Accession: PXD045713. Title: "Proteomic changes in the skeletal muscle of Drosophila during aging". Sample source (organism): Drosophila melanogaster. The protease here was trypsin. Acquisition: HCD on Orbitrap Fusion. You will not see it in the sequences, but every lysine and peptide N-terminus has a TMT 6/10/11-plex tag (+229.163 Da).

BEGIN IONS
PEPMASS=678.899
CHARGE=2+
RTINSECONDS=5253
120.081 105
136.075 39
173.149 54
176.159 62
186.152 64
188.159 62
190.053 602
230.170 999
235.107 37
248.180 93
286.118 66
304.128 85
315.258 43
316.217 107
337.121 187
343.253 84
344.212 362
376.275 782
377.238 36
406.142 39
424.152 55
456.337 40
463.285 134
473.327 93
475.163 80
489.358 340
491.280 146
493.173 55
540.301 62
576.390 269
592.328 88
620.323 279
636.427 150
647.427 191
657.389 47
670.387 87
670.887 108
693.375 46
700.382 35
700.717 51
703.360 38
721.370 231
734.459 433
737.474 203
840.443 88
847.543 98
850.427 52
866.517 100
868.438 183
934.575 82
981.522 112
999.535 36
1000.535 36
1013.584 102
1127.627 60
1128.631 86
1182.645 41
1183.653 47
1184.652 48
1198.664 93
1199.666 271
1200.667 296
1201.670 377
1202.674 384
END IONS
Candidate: NFETFLK [firm]
Mods: only the fixed ones; Matched intensity: 50%; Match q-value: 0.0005; Protein: E3 ubiquitin-protein ligase Ubr3 (Ubr3, Q9W3M3); Protein's organism: Drosophila melanogaster; Observed mass: 1355.783 Da
Fragment assignments: Imm-F = 120.081; intact tag = 230.170; a1 = 316.217; b1 = 344.212; y1 = 376.275; a2 = 463.285; y2 = 489.358; b2 = 491.280; a3 = 592.328; b3 = 620.323; y3 = 636.427; prec-NH3^2 = 670.387; prec-NH3^2 M+1 = 670.887; a4 = 693.375; b4-H2O = 703.360; b4 = 721.370; y4 = 737.474; a5 = 840.443; b5-H2O = 850.427; y5 = 866.517; b5 = 868.438; b6 = 981.522; y6 = 1013.584